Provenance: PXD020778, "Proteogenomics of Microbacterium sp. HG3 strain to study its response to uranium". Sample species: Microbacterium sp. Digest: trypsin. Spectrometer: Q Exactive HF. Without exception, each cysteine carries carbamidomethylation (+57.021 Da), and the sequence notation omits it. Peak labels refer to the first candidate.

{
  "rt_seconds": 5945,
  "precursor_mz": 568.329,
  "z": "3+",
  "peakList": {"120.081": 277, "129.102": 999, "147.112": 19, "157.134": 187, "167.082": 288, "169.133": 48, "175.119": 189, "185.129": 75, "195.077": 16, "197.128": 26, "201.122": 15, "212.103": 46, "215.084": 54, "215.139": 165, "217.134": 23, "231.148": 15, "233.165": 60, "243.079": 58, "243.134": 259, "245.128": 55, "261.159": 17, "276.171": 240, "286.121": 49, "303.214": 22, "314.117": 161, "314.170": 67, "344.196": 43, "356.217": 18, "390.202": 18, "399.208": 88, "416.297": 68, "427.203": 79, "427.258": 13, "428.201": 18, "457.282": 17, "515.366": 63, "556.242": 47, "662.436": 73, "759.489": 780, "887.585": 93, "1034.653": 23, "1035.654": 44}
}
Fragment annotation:
120.081  immonium F
157.134  int. AL-CO
175.119  y1
185.129  int. AL
215.084  a2
215.139  int. LE-CO
217.134  int. PF-CO
233.165  int. LF-CO
243.079  b2
243.134  int. LE
245.128  int. PF
261.159  int. LF
276.171  int. FK
286.121  a3
303.214  y2
314.117  b3
314.170  int. ALE
344.196  int. PFV
356.217  int. LEL
390.202  int. ELF
399.208  a4
416.297  y3
427.203  b4
427.258  int. ALEL
457.282  int. PFVI
515.366  y4
556.242  b5
662.436  y5
759.489  y6
887.585  y7
1034.653  y8
Putative peptide: (-17.03)-QMALELFKPFVIKR, 0.99
Mods: cyclisation to pyroglutamate on the N-terminus
Formula: C82H131N19O18S
Theoretical neutral mass: 1701.9640 Da
Bonds covered: 12 of 13
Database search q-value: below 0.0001
Observed mass: 1701.965 Da